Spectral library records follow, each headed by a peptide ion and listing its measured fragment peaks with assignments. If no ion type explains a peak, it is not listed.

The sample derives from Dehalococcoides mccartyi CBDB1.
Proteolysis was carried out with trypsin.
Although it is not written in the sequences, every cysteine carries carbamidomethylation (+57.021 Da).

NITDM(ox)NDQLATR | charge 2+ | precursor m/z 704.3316
175.119 14 y1
200.139 95 a2
228.134 28 b2
276.166 20 y2
329.182 12 b3
347.204 23 y3
460.288 17 y4
558.766 7 y10-CH4SO++
581.763 11 y10-H2O++
588.345 15 y5
590.767 17 y10++
647.311 9 y11++
695.325 11 parent-H2O++
695.815 6 parent-NH3++
817.417 21 y7
900.451 7 y8-CH4SO
964.452 20 y8
1015.487 10 y9-CH4SO
1079.482 30 y9
1116.526 41 y10-CH4SO
1163.505 10 y10-NH3
1180.524 100 y10
Probability: 99%

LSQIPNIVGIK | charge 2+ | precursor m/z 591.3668
173.128 4 a2
201.123 5 b2
214.155 7 int(QI-CO)
216.098 6 int(SQ)
242.150 3 int(QI)
311.171 15 b3-H2O
317.218 3 y3
325.186 2 int(IPN)
329.182 17 b3
370.737 5 y7++
414.271 5 a4
416.287 4 y4
424.255 3 b4-H2O
442.266 6 b4
594.362 4 int(PNIVGI)
740.467 100 y7
853.552 17 y8
964.581 4 y9-NH3
981.607 6 y9
1051.622 2 y10-NH3
1068.641 6 y10
Probability: 99%